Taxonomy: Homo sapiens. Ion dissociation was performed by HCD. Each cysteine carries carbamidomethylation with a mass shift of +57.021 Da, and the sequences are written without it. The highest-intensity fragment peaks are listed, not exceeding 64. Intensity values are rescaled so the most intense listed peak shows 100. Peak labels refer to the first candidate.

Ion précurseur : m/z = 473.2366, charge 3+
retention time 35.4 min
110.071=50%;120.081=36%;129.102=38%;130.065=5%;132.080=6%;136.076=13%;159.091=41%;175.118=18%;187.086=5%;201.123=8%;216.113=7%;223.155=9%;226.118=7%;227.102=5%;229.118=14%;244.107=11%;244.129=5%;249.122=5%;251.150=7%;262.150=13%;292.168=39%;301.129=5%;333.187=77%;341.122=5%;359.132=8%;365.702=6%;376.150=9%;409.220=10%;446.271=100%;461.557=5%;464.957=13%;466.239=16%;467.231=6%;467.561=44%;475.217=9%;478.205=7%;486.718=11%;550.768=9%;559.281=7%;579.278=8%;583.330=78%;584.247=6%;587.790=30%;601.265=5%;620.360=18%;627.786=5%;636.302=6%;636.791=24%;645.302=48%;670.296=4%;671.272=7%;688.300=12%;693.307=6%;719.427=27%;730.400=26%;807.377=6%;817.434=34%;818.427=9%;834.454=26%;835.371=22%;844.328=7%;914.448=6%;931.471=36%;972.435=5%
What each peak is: 110.071: imm H, 120.081: imm F, 159.091: imm W, 175.118: y1, 216.113: internal GW-CO, 223.155: internal HI-CO, 226.118: b2-H2O, 227.102: b2-NH3, 244.107: internal GW, 244.129: b2, 251.150: internal HI, 262.150: y2, 292.168: y5++, 301.129: internal WN, 333.187: y3, 359.132: internal DGW, 365.702: y6++, 409.220: y7++, 446.271: y4, 466.239: y8++, 467.231: p-H2O+++, 467.561: p-NH3+++, 478.205: b8-NH3++, 486.718: b8++, 550.768: y9-NH3++, 559.281: y9++, 579.278: y10-NH3++, 583.330: y5, 584.247: b5-NH3, 587.790: y10++, 601.265: b5, 636.302: y11-H2O++, 636.791: y11-NH3++, 645.302: y11++, 670.296: b6-H2O, 671.272: b6-NH3, 688.300: b6, 730.400: y6, 807.377: a7, 817.434: y7, 835.371: b7, 914.448: y8-NH3, 931.471: y8, 972.435: b8
Rank 1: KDGWNSFHIASR 99%
Elemental formula: C63H92N20O18; Precursor error: -1.3 ppm; Intensity explained: 80%; Bonds covered: 11 of 11; Protein: Ankyrin repeat domain-containing protein 16 (ANKRD16, Q6P6B7); Location: 135-146; Organism: Homo sapiens